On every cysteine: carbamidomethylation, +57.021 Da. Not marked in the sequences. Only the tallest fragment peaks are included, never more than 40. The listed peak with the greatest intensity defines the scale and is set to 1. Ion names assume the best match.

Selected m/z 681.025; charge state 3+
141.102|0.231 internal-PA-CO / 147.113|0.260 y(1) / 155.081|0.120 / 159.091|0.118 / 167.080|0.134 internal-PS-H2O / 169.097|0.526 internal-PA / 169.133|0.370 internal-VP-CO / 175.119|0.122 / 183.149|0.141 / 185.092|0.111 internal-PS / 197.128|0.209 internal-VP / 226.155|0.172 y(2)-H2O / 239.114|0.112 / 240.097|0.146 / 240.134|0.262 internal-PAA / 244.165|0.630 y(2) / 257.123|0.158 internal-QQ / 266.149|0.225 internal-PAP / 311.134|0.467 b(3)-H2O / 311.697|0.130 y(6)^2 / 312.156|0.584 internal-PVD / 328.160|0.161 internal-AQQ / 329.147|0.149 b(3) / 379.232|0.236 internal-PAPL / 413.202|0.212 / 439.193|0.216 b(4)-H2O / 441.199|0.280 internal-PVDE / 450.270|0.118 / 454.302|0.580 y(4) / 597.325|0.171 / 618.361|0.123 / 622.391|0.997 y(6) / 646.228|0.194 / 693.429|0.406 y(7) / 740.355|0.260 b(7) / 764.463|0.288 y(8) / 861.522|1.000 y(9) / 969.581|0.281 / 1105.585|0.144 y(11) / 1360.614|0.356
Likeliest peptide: EAQQPSVPVDEPAAPAPLPK
Confidence: 0.99
Modifications: none; Chemical formula: C91H145N23O30; Calculated monoisotopic mass: 2040.0528 Da; Share of listed intensity explained: 81%; Protein match: Hematopoietic lineage cell-specific protein (Hcls1, Q68FX4); Position in protein: 277-296; Species: Rattus norvegicus

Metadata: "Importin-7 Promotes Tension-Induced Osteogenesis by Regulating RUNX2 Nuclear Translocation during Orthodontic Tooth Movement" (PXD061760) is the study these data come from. The biological source of the sample is Rattus norvegicus. Sample details: material: bone marrow mesenchymal stem cells (lysate); pull-down: IgG control; extract: immunoprecipitate. Cleavage enzyme: trypsin. Instrument for these spectra: Q Exactive. The software merged each recognised isotope cluster into one peak at charge 1.